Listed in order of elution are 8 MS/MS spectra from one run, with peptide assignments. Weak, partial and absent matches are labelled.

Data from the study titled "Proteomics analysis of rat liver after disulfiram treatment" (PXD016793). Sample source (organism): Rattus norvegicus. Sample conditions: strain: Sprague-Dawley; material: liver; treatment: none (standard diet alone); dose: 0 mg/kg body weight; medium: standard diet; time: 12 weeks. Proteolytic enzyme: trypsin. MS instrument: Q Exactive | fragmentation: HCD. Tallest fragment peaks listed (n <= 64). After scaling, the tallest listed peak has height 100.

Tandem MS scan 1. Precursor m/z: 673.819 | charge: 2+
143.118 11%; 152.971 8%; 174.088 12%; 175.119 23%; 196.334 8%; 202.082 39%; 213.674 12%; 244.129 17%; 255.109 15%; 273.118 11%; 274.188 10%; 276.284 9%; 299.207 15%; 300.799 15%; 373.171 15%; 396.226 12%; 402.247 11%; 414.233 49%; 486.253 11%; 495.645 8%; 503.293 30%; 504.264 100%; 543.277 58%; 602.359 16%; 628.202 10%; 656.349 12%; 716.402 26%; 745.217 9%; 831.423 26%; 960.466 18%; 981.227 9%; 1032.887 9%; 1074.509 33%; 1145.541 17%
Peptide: NSANEDNVTQVR (prob. 99%)
Modifications: none
Peak labels:
143.118 11% ?; 152.971 8% ?; 174.088 12% a2; 175.119 23% y1; 196.334 8% ?; 202.082 39% b2; 213.674 12% ?; 244.129 17% ?; 255.109 15% b3-H2O; 273.118 11% b3; 274.188 10% y2; 276.284 9% ?; 299.207 15% ?; 300.799 15% ?; 373.171 15% ?; 396.226 12% ?; 402.247 11% y3; 414.233 49% ?; 486.253 11% ?; 495.645 8% ?; 503.293 30% y4; 504.264 100% ?; 543.277 58% ?; 602.359 16% y5; 628.202 10% ?; 656.349 12% ?; 716.402 26% y6; 745.217 9% ?; 831.423 26% y7; 960.466 18% y8; 981.227 9% ?; 1032.887 9% ?; 1074.509 33% y9; 1145.541 17% y10

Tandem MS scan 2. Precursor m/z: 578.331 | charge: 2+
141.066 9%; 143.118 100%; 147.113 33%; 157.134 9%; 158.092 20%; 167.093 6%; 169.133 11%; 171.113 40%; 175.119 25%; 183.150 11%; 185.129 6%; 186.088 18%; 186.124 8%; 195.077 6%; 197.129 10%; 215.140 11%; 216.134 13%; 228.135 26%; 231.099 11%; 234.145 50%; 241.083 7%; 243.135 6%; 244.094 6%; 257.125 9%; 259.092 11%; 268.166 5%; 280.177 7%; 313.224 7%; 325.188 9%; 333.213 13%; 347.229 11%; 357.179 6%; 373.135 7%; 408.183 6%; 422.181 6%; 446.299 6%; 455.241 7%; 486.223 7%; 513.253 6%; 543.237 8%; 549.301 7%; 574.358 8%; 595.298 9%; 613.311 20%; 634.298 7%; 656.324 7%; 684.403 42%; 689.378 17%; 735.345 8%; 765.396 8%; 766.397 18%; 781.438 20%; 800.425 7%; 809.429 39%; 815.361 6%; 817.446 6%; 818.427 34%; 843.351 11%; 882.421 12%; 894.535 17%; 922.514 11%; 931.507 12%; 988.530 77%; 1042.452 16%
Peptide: H[Carbamidomethyl]LFTGPVLSK (prob. 45%) or [Carbamidomethyl]-HLFTGPVLSK (prob. 30%)
Same sequence; the site is what is uncertain.
Peak labels for the first candidate:
141.066 9% ?; 143.118 100% ?; 147.113 33% y1; 157.134 9% ?; 158.092 20% ?; 167.093 6% a1; 169.133 11% ?; 171.113 40% ?; 175.119 25% ?; 183.150 11% ?; 185.129 6% ?; 186.088 18% ?; 186.124 8% ?; 195.077 6% ?; 197.129 10% ?; 215.140 11% ?; 216.134 13% y2-H2O; 228.135 26% ?; 231.099 11% ?; 234.145 50% y2; 241.083 7% ?; 243.135 6% ?; 244.094 6% ?; 257.125 9% ?; 259.092 11% ?; 268.166 5% ?; 280.177 7% a2; 313.224 7% ?; 325.188 9% ?; 333.213 13% ?; 347.229 11% y3; 357.179 6% ?; 373.135 7% ?; 408.183 6% ?; 422.181 6% ?; 446.299 6% y4; 455.241 7% b3; 486.223 7% ?; 513.253 6% ?; 543.237 8% ?; 549.301 7% ?; 574.358 8% ?; 595.298 9% b5-H2O; 613.311 20% b5; 634.298 7% ?; 656.324 7% ?; 684.403 42% ?; 689.378 17% ?; 735.345 8% ?; 765.396 8% ?; 766.397 18% ?; 781.438 20% a7; 800.425 7% ?; 809.429 39% b7; 815.361 6% ?; 817.446 6% ?; 818.427 34% ?; 843.351 11% ?; 882.421 12% ?; 894.535 17% ?; 922.514 11% b8; 931.507 12% ?; 988.530 77% ?; 1042.452 16% ?

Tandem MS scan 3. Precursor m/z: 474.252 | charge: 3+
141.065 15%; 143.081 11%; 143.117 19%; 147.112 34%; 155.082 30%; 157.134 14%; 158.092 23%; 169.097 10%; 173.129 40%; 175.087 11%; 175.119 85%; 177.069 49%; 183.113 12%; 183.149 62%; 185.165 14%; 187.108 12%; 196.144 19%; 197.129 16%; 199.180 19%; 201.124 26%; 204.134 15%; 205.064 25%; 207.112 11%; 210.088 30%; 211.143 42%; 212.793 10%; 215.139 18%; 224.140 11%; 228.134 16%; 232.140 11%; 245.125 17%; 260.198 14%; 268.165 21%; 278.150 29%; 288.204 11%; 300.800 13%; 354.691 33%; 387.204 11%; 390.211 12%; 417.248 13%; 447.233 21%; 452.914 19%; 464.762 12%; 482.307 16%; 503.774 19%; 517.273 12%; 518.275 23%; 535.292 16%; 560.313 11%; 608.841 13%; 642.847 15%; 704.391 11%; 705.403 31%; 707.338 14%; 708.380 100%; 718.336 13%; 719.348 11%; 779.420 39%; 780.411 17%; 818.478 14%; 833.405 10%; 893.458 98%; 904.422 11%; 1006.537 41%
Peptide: M[Oxidation]GPLINAPH[Carbamidomethyl]LER (prob. 70%)
Peak labels:
141.065 15% b2-CH4SO; 143.081 11% ?; 143.117 19% ?; 147.112 34% ?; 155.082 30% ?; 157.134 14% ?; 158.092 23% y1-NH3; 169.097 10% ?; 173.129 40% ?; 175.087 11% ?; 175.119 85% y1; 177.069 49% a2; 183.113 12% ?; 183.149 62% ?; 185.165 14% ?; 187.108 12% ?; 196.144 19% ?; 197.129 16% ?; 199.180 19% ?; 201.124 26% ?; 204.134 15% ?; 205.064 25% b2; 207.112 11% ?; 210.088 30% ?; 211.143 42% ?; 212.793 10% ?; 215.139 18% ?; 224.140 11% ?; 228.134 16% ?; 232.140 11% ?; 245.125 17% ?; 260.198 14% ?; 268.165 21% GPL internal; 278.150 29% ?; 288.204 11% ?; 300.800 13% ?; 354.691 33% y5^2; 387.204 11% ?; 390.211 12% y6^2; 417.248 13% y3; 447.233 21% y7^2; 452.914 19% parent-CH4SO^3; 464.762 12% ?; 482.307 16% ?; 503.774 19% y8^2; 517.273 12% ?; 518.275 23% ?; 535.292 16% ?; 560.313 11% y9^2; 608.841 13% y10^2; 642.847 15% ?; 704.391 11% ?; 705.403 31% ?; 707.338 14% ?; 708.380 100% y5; 718.336 13% ?; 719.348 11% ?; 779.420 39% y6; 780.411 17% ?; 818.478 14% ?; 833.405 10% ?; 893.458 98% y7; 904.422 11% ?; 1006.537 41% y8

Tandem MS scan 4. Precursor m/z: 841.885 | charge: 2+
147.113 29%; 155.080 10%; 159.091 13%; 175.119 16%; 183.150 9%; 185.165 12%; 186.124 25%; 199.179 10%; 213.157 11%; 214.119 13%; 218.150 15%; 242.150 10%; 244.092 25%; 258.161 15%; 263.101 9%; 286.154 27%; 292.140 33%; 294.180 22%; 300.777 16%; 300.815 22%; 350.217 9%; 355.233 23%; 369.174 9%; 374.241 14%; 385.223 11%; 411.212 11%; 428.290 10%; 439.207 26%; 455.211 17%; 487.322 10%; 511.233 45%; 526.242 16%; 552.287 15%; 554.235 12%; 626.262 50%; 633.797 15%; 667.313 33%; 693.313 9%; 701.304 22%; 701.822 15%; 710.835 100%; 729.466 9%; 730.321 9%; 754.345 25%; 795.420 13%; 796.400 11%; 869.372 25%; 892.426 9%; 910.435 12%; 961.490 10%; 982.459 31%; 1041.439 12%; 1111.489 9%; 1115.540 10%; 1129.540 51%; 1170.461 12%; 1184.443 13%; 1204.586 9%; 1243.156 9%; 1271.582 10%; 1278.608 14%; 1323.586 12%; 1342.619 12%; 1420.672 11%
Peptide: FDPGHFLDKN[Deamidated]GC[Carbamidomethyl]FK (prob. 98%)
Modifications: deamidation on N10 and carbamidomethylation on C12
Peak labels:
147.113 29% y1; 155.080 10% PG internal; 159.091 13% ?; 175.119 16% ?; 183.150 9% ?; 185.165 12% ?; 186.124 25% ?; 199.179 10% ?; 213.157 11% ?; 214.119 13% ?; 218.150 15% ?; 242.150 10% ?; 244.092 25% ?; 258.161 15% ?; 263.101 9% b2; 286.154 27% ?; 292.140 33% PGH internal; 294.180 22% y2; 300.777 16% ?; 300.815 22% ?; 350.217 9% ?; 355.233 23% ?; 369.174 9% ?; 374.241 14% ?; 385.223 11% ?; 411.212 11% ?; 428.290 10% ?; 439.207 26% PGHF internal; 455.211 17% ?; 487.322 10% ?; 511.233 45% y4; 526.242 16% a5; 552.287 15% ?; 554.235 12% b5; 626.262 50% y5; 633.797 15% y10^2; 667.313 33% ?; 693.313 9% ?; 701.304 22% b6; 701.822 15% y12-H2O^2; 710.835 100% y12^2; 729.466 9% ?; 730.321 9% ?; 754.345 25% y6; 795.420 13% ?; 796.400 11% ?; 869.372 25% y7; 892.426 9% ?; 910.435 12% ?; 961.490 10% ?; 982.459 31% y8; 1041.439 12% ?; 1111.489 9% ?; 1115.540 10% ?; 1129.540 51% y9; 1170.461 12% ?; 1184.443 13% ?; 1204.586 9% ?; 1243.156 9% ?; 1271.582 10% ?; 1278.608 14% ?; 1323.586 12% ?; 1342.619 12% ?; 1420.672 11% y12

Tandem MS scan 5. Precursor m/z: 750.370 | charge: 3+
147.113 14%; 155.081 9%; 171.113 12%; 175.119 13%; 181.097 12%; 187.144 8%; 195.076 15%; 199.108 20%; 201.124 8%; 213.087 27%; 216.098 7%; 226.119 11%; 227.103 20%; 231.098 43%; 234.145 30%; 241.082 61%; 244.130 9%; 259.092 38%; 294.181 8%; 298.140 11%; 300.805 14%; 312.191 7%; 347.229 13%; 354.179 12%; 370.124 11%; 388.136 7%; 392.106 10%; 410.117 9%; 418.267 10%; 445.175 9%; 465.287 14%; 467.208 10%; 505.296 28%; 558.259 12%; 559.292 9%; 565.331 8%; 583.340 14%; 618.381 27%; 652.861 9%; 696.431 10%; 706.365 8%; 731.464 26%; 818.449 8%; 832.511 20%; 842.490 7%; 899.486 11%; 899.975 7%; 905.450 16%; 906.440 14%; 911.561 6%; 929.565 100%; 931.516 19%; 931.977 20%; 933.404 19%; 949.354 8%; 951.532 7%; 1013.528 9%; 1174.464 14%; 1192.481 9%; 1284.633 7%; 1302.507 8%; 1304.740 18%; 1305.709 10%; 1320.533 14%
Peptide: no confident match

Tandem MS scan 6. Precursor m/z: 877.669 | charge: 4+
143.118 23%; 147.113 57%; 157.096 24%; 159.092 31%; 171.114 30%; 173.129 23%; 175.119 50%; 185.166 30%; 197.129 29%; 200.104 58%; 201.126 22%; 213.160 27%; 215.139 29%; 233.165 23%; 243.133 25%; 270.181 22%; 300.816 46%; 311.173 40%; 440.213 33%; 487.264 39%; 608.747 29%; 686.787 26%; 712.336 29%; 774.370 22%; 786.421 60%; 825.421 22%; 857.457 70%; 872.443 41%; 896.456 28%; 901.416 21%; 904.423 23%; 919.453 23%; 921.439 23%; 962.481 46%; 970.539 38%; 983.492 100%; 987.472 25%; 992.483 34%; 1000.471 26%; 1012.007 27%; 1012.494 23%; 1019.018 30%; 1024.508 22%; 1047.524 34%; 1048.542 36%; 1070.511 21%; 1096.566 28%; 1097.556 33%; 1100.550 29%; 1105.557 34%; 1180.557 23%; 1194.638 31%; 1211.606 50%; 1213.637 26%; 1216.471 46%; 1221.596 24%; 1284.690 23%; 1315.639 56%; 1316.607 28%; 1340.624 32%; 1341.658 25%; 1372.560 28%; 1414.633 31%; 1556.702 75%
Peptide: ANEFHDVNC[Carbamidomethyl]EVVAVSVDSH[Carbamidomethyl]FSHLAWINTPR (prob. 35%)
Peak labels:
143.118 23% ?; 147.113 57% ?; 157.096 24% ?; 159.092 31% imm W; 171.114 30% ?; 173.129 23% ?; 175.119 50% y1; 185.166 30% ?; 197.129 29% ?; 200.104 58% ?; 201.126 22% ?; 213.160 27% ?; 215.139 29% ?; 233.165 23% ?; 243.133 25% ?; 270.181 22% VVA internal; 300.816 46% ?; 311.173 40% ?; 440.213 33% ?; 487.264 39% y4; 608.747 29% b10^2; 686.787 26% ?; 712.336 29% ?; 774.370 22% ?; 786.421 60% y6; 825.421 22% ?; 857.457 70% y7; 872.443 41% ?; 896.456 28% ?; 901.416 21% ?; 904.423 23% ?; 919.453 23% ?; 921.439 23% ?; 962.481 46% y16^2; 970.539 38% y8; 983.492 100% ?; 987.472 25% ?; 992.483 34% ?; 1000.471 26% ?; 1012.007 27% y17^2; 1012.494 23% ?; 1019.018 30% ?; 1024.508 22% ?; 1047.524 34% y18^2; 1048.542 36% ?; 1070.511 21% ?; 1096.566 28% ?; 1097.556 33% ?; 1100.550 29% ?; 1105.557 34% ?; 1180.557 23% ?; 1194.638 31% y10; 1211.606 50% ?; 1213.637 26% ?; 1216.471 46% b10; 1221.596 24% ?; 1284.690 23% ?; 1315.639 56% ?; 1316.607 28% ?; 1340.624 32% ?; 1341.658 25% ?; 1372.560 28% ?; 1414.633 31% b12; 1556.702 75% ?

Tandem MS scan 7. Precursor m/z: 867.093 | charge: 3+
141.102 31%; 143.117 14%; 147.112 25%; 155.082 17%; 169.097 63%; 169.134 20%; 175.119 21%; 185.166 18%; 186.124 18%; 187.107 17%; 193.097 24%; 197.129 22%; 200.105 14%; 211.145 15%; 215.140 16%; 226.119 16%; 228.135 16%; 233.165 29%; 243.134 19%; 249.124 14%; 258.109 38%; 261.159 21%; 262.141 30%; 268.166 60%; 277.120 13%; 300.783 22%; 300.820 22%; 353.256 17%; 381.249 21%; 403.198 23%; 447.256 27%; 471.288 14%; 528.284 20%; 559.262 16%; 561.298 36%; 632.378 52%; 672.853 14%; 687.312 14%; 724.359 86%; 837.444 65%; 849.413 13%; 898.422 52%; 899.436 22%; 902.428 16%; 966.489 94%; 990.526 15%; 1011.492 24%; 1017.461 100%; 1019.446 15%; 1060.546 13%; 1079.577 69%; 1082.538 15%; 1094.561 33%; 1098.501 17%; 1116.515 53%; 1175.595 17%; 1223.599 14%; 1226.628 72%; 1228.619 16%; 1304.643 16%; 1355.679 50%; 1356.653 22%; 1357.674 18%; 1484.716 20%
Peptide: APVIM[Oxidation]GSTEDVQEFLEIYNK[Carbamidomethyl]DK (prob. 70%)
Peak labels:
141.102 31% a2; 143.117 14% ?; 147.112 25% y1; 155.082 17% ?; 169.097 63% b2; 169.134 20% PV-CO internal; 175.119 21% ?; 185.166 18% ?; 186.124 18% ?; 187.107 17% ?; 193.097 24% ?; 197.129 22% PV internal; 200.105 14% ?; 211.145 15% ?; 215.140 16% LE-CO internal; 226.119 16% ?; 228.135 16% VQ internal; 233.165 29% FL-CO internal; 243.134 19% LE internal; 249.124 14% EF-CO internal; 258.109 38% QE internal; 261.159 21% FL internal; 262.141 30% y2; 268.166 60% b3; 277.120 13% EF internal; 300.783 22% ?; 300.820 22% ?; 353.256 17% a4; 381.249 21% b4; 403.198 23% ?; 447.256 27% y3; 471.288 14% ?; 528.284 20% b5; 559.262 16% ?; 561.298 36% y4; 632.378 52% ?; 672.853 14% ?; 687.312 14% ?; 724.359 86% y5; 837.444 65% y6; 849.413 13% y13^2; 898.422 52% ?; 899.436 22% ?; 902.428 16% b9; 966.489 94% y7; 990.526 15% ?; 1011.492 24% ?; 1017.461 100% b10; 1019.446 15% ?; 1060.546 13% ?; 1079.577 69% y8; 1082.538 15% ?; 1094.561 33% ?; 1098.501 17% b11-H2O; 1116.515 53% b11; 1175.595 17% ?; 1223.599 14% ?; 1226.628 72% y9; 1228.619 16% ?; 1304.643 16% ?; 1355.679 50% y10; 1356.653 22% ?; 1357.674 18% ?; 1484.716 20% ?

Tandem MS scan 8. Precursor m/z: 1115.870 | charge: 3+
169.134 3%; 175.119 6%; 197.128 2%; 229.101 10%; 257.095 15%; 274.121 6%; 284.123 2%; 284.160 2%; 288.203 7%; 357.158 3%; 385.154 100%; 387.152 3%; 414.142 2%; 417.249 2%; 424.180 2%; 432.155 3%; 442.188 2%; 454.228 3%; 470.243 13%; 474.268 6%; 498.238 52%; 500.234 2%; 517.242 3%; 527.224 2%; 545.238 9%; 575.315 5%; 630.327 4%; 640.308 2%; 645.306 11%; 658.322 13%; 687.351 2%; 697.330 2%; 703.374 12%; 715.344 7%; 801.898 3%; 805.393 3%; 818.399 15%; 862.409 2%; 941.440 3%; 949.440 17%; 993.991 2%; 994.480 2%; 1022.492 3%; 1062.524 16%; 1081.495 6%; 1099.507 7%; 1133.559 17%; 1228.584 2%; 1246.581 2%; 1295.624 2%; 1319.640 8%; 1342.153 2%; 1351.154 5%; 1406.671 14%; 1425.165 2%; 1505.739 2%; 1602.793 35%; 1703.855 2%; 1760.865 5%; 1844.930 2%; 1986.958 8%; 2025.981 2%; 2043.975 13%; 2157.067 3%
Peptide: C[Pyro-carbamidomethyl]IQIFPSSC[Carbamidomethyl]LLGPEGTPVSWALMDQTGEIR (prob. 75%)
Peak labels:
169.134 3% PV-CO internal; 175.119 6% y1; 197.128 2% PV internal; 229.101 10% a2; 257.095 15% b2; 274.121 6% C[Carbamidomethyl]L internal; 284.123 2% GPE internal; 284.160 2% PVS internal; 288.203 7% y2; 357.158 3% a3; 385.154 100% b3; 387.152 3% ?; 414.142 2% ?; 417.249 2% y3; 424.180 2% ?; 432.155 3% PSSC[Carbamidomethyl] internal; 442.188 2% ?; 454.228 3% ?; 470.243 13% a4; 474.268 6% y4; 498.238 52% b4; 500.234 2% ?; 517.242 3% ?; 527.224 2% ?; 545.238 9% PSSC[Carbamidomethyl]L internal; 575.315 5% y5; 630.327 4% ?; 640.308 2% ?; 645.306 11% b5; 658.322 13% PSSC[Carbamidomethyl]LL internal; 687.351 2% ?; 697.330 2% ?; 703.374 12% y6; 715.344 7% ?; 801.898 3% y14^2; 805.393 3% ?; 818.399 15% y7; 862.409 2% ?; 941.440 3% ?; 949.440 17% y8; 993.991 2% y18^2; 994.480 2% ?; 1022.492 3% y19^2; 1062.524 16% y9; 1081.495 6% ?; 1099.507 7% ?; 1133.559 17% y10; 1228.584 2% ?; 1246.581 2% ?; 1295.624 2% ?; 1319.640 8% y11; 1342.153 2% y25-H2O^2; 1351.154 5% y25^2; 1406.671 14% y12; 1425.165 2% ?; 1505.739 2% y13; 1602.793 35% y14; 1703.855 2% y15; 1760.865 5% y16; 1844.930 2% ?; 1986.958 8% y18; 2025.981 2% y19-H2O; 2043.975 13% y19; 2157.067 3% y20